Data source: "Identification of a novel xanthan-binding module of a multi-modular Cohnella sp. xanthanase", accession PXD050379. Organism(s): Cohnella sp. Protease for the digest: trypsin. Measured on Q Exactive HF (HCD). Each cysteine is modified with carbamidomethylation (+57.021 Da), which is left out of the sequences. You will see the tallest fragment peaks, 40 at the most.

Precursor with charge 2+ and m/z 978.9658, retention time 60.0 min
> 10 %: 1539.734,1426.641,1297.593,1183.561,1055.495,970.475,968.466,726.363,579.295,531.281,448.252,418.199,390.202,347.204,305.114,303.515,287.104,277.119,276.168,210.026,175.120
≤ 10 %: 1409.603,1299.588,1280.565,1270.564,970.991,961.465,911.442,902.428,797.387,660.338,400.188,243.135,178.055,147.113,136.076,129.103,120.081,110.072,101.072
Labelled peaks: 175.12 = y(1) +R, 276.17 = y(2) +T, 347.20 = y(3) +A, 448.25 = y(4) +T, 579.30 = y(5) +M, 726.36 = y(6) +F, 911.44 = y(8) +NA, 968.47 = y(9) +G, 1055.50 = y(10) +S, 1183.56 = y(11) +Q, 1297.59 = y(12) +N, 1426.64 = y(13) +E, 1539.73 = y(14) +L, 305.11 = b(2) +[Acetyl]-DF, 418.20 = b(3) +I, 531.28 = b(4) +L, 902.43 = b(7) +ENQ, 1280.57 = y(12)-NH3, 1409.60 = y(13)-NH3, 287.10 = b(2)-H2O, 400.19 = b(3)-H2O, 277.12 = a(2), 390.20 = a(3), 243.14 = internal LE, 101.07 = Q immonium, 120.08 = F immonium
Ranked matches:
* [Acetyl]-DFILENQSGNAFMTATR (0.80)
Observed mass: 1955.917 Da